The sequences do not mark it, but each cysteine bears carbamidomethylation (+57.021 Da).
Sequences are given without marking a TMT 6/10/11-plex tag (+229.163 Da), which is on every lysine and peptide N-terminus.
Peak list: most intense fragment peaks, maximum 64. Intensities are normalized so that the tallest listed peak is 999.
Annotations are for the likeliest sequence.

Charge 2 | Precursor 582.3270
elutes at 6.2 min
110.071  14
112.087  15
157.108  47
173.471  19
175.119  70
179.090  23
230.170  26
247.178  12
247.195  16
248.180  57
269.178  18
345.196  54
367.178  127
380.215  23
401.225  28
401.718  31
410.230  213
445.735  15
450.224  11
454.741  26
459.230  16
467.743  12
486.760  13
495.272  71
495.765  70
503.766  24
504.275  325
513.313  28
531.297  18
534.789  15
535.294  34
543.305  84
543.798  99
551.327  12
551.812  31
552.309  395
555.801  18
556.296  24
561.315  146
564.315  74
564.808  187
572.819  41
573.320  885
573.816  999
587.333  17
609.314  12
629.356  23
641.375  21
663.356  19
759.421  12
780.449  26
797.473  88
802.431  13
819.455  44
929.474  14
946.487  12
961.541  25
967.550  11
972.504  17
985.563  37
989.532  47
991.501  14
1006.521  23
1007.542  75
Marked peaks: no ion series assigned
Candidate: no confident match
Measured neutral mass: 1162.639 Da

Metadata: Material from Thermochaetoides thermophila was analysed. The enzyme used for digestion was trypsin. Acquisition: HCD on Q Exactive Plus.